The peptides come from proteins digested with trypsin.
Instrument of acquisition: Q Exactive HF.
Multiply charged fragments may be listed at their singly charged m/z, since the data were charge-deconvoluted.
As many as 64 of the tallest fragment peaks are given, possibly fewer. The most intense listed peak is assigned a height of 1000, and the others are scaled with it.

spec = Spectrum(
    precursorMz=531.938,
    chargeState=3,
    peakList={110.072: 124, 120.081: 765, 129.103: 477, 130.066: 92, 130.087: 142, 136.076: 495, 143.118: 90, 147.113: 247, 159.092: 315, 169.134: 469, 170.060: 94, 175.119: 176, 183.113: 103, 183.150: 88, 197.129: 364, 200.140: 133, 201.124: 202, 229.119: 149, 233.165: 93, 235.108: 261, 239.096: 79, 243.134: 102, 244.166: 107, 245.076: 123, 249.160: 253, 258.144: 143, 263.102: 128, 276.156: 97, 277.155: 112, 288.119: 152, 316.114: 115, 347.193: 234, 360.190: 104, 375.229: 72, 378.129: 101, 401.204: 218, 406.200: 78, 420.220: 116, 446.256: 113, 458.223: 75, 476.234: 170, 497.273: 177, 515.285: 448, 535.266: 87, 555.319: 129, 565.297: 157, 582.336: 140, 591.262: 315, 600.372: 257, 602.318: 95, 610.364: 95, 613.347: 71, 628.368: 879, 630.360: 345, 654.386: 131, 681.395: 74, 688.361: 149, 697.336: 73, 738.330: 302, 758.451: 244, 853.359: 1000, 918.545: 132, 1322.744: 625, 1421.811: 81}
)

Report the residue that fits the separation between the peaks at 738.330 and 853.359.
For a gap of 115.029, the match is aspartate (D), with residue mass 115.027.

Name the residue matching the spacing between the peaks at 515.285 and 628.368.
The difference is 113.083, which corresponds to leucine or isoleucine (L/I), residue mass 113.084.

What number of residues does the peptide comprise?
It has 14 residues.

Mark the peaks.
147.11 -> y1 +K, 276.16 -> y2 +E, 347.19 -> y3 +A, 476.23 -> y4 +E, 591.26 -> y5 +D, 738.33 -> y6 +F, 853.36 -> y7 +D, 515.29 -> b5, 258.14 -> b5^2, 628.37 -> b6 +L, 129.10 -> y1-H2O, 130.09 -> y1-NH3, 130.07 -> y2-NH3^2, 458.22 -> y4-H2O, 497.27 -> b5-H2O, 600.37 -> a6, 288.12 -> internal-TAD, 316.11 -> internal-DEA, 378.13 -> internal-DFD, 401.20 -> internal-TADL, 120.08 -> Imm-F

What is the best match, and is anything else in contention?
KVTADLIDFDEAEK (confidence 99%)

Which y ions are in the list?
y1, y2, y3, y4, y5, y6 and y7.

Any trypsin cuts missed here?
After K1; 1 in total.

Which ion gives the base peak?
Ion: y7. m/z: 853.359. Corresponds to the last 7 residues (DFDEAEK), charge 1+.